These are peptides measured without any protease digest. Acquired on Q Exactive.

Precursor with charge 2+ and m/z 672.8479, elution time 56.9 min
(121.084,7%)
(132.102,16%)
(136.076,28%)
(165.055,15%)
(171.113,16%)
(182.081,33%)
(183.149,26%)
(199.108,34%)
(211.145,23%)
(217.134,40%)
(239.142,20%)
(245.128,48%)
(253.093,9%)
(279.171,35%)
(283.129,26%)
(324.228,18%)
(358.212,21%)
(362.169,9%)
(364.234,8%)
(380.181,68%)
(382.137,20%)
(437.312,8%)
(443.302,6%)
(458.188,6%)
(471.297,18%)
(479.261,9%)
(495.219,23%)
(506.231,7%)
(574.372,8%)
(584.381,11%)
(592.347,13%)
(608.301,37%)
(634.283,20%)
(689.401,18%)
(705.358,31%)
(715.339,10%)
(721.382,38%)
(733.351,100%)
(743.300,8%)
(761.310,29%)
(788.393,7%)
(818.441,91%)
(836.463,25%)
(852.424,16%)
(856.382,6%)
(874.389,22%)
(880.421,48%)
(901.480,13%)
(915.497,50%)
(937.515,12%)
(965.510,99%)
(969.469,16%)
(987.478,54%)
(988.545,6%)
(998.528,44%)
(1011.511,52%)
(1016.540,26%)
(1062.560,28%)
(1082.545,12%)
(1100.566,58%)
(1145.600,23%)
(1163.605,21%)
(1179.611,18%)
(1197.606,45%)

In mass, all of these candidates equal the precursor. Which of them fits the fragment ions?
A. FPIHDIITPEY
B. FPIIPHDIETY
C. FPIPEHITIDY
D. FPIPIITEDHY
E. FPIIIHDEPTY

FPIIIHDEPTY, candidate E. Matched b and y ions stand at 9 for A, 11 for B, 7 for C, 7 for D and 16 for E.

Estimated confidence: high, 99%
Matched peaks:
ion	m/z
imm. Y	136.076
int PT-CO	171.113
y1	182.081
int PI-CO	183.149
int PT	199.108
int PI	211.145
a2	217.134
b2	245.128
int HD	253.093
y2	283.129
int PII	324.228
b3	358.212
y3-H2O	362.169
int IIH	364.234
y3	380.181
int HDE	382.137
int PIII	437.312
a4	443.302
b4	471.297
int IIHD	479.261
int IHDE	495.219
int PIIIH	574.372
b5	584.381
int PIIIHD	689.401
y6-H2O	743.300
y6	761.310
b7	836.463
y7-H2O	856.382
y7	874.389
a8	937.515
b8	965.510
y8-H2O	969.469
y8	987.478
b9	1062.560
y9-H2O	1082.545
y9	1100.566
b10-H2O	1145.600
b10	1163.605
y10-H2O	1179.611
y10	1197.606